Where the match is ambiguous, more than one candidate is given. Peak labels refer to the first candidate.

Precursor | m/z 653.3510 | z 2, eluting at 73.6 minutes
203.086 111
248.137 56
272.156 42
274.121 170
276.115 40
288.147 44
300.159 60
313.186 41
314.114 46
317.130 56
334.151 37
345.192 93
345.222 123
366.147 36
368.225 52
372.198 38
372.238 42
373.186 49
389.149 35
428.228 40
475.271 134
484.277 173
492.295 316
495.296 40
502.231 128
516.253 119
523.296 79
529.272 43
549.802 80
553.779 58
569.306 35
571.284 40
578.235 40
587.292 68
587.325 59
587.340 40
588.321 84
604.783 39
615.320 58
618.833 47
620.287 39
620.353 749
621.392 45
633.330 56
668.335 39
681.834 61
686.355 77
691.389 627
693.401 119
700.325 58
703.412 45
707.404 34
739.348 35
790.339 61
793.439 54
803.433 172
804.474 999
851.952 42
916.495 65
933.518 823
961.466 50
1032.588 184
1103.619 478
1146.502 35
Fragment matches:
m/z 203.09: b2
m/z 274.12: b3
m/z 313.19: internal LAQ
m/z 345.22: y3
m/z 373.19: b4
m/z 475.27: y4-NH3
m/z 492.30: y4
m/z 502.23: b5
m/z 587.33: a6
m/z 615.32: b6
m/z 620.35: y5
m/z 668.34: b7-H2O
m/z 686.36: b7
m/z 691.39: y6
m/z 804.47: y7
m/z 916.50: y8-NH3
m/z 933.52: y8
m/z 961.47: b9
m/z 1032.59: y9
m/z 1103.62: y10
Proposed sequence: AMAVELAQFGIR [confident, 99%]
Elemental formula: C58H96N16O16S; Calculated mass: 1304.6911 Da; Precursor mass error: -2.8 ppm; Share of listed intensity explained: 67%; Cleavages seen: 8 of 11; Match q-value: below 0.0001; Protein: NAD(P)-dependent dehydrogenase, short-chain alcohol dehydrogenase family (SAMN05444388_12216, A0A1M5W1U9); Species: Flavobacterium johnsoniae; Measured neutral mass: 1304.687 Da

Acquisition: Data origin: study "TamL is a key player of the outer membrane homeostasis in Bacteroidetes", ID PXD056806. The sample was obtained from Flavobacterium johnsoniae. Recorded for this sample: medium: CYE medium. Proteins were digested with trypsin. Run on timsTOF Pro.